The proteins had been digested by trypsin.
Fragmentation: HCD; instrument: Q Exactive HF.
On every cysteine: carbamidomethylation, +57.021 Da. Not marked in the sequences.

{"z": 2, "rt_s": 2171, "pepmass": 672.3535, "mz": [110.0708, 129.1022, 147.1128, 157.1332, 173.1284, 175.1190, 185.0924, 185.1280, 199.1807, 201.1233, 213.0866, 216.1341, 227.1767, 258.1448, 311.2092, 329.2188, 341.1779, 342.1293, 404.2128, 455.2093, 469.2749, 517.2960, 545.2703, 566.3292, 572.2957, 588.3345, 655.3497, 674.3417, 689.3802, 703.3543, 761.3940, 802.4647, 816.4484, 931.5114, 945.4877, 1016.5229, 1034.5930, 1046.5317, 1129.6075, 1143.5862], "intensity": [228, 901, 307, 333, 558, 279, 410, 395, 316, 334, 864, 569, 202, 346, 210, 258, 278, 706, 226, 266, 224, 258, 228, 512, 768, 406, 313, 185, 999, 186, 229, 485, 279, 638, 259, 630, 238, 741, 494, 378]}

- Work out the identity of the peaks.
  m/z 689.3802: y6
m/z 129.1022: y1-H2O
m/z 572.2957: y10^2+
m/z 1046.5317: y9
m/z 342.1293: int(PDE)
m/z 931.5114: y8
m/z 173.1284: a2
m/z 802.4647: y7
m/z 588.3345: y5
m/z 1143.5862: y10
m/z 258.1448: y2-H2O
m/z 201.1233: b2
m/z 147.1128: y1
m/z 455.2093: int(PDEL)
m/z 517.2960: y4
m/z 404.2128: y3

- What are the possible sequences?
  LSPDELTALQEK (99%)
Likely also present: SKLAELEDALQK [z=2] - b2 216.1341, b3 329.2188, y7 816.4484, y8 945.4877, y9 1016.5229, y10 1129.6075